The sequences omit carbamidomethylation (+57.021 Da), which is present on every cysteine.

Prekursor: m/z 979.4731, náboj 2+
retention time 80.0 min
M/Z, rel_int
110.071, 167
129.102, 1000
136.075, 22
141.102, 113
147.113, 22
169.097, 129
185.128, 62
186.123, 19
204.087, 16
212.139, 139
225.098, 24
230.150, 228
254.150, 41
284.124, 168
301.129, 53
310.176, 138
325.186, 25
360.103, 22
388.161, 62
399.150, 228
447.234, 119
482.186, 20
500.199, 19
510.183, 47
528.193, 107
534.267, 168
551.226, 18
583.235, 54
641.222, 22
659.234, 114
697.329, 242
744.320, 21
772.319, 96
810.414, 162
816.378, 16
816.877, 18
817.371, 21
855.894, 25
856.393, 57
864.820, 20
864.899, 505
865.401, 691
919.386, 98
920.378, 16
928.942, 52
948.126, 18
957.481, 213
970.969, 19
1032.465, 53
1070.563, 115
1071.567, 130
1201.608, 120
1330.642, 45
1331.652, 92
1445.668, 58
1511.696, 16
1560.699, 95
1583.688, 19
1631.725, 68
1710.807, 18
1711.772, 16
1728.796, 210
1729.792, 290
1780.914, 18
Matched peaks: 147.113 = y1, 310.176 = y2, 447.234 = y3, 534.267 = y4, 697.329 = y5, 810.414 = y6, 957.481 = y7, 1070.563 = y8, 1201.608 = y9, 1330.642 = y10, 1445.668 = y11, 1560.699 = y12, 1631.725 = y13, 816.378 = y13++, 1728.796 = y14, 864.899 = y14++, 928.942 = y15++, 230.150 = b2, 1511.696 = b13, 129.102 = y1-H2O, 1711.772 = y14-NH3, 855.894 = y14-H2O++, 856.393 = y14-NH3++, 212.139 = b2-H2O, 141.102 = int. PA-CO, 169.097 = int. PA, 225.098 = int. SH, 284.124 = int. PAD, 301.129 = int. HY, 360.103 = int. DDE, 388.161 = int. YSH, 399.150 = int. PADD, 528.193 = int. PADDE, 551.226 = int. YSHY, 659.234 = int. PADDEM, 110.071 = H immonium, 136.075 = Y immonium, 816.877 = y13++ iso1, 817.371 = y13++ iso2, 865.401 = y14++ iso1, 1071.567 = y8 iso1, 1729.792 = y14 iso1
Best hit: TKPADDEMLFIYSHYK (0.99)
Modifications: none
Monoisotopic mass: 1956.9292 Da
Precursor mass error: +1.3 ppm
Intensity explained: 88%
Bonds covered: 15 of 15
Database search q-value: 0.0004
Protein match: Acyl-CoA-binding protein (DBI, A0A5F5PJZ0)
Position in protein: 79-94
Taxon: Equus caballus
Neutral mass: 1956.932 Da

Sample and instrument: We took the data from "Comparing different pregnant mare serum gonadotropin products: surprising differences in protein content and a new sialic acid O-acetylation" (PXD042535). Sample origin: Equus caballus. The study compares the protein composition and the site-specific N-glycosylation of four commercial pregnant mare serum gonadotropin (equine chorionic gonadotropin) products by proteomics. Each product is one run, analysed for protein identification and glycopeptides. The sample: material: pregnant mare serum gonadotropin product; product: company D. Proteins were subjected to digestion with trypsin. Acquired on Q Exactive.